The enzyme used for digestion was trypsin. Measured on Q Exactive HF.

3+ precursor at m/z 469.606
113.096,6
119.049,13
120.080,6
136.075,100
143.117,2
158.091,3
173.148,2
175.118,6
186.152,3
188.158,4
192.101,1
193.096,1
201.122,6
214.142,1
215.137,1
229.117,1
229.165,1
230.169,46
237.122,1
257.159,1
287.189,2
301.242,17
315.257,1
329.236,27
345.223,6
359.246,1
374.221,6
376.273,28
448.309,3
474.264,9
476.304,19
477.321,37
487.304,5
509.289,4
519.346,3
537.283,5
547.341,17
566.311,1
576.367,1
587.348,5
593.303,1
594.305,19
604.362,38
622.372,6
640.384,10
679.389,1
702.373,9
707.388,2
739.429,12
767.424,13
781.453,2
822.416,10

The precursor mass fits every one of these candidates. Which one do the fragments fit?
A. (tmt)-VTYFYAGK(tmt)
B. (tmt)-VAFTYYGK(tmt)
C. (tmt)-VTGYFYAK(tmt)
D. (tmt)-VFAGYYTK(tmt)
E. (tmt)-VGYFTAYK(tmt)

Candidate D. Ion types: b and y; matched: 2 for A, 3 for B, 3 for C, 8 for D and 2 for E.

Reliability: high, 99%
Explained peaks: {"376.27": "y1 +K(tmt)", "477.32": "y2 +T", "640.38": "y3 +Y", "329.24": "b1 +(tmt)-V", "476.30": "b2 +F", "547.34": "b3 +A", "604.36": "b4 +G", "767.42": "b5 +Y", "359.25": "y1-NH3", "622.37": "y3-H2O", "301.24": "a1", "448.31": "a2", "519.35": "a3", "576.37": "a4", "739.43": "a5", "120.08": "Imm-F", "136.08": "Imm-Y", "230.17": "whole tag"}
Looks chimeric with: (tmt)-GSYGLDLEAVR [z=3] - y1 175.12, y3 345.22, b2 374.22, y4 474.26, b3 537.28, y5 587.35, b4 594.31, y6 702.37, b5 707.39, b6 822.42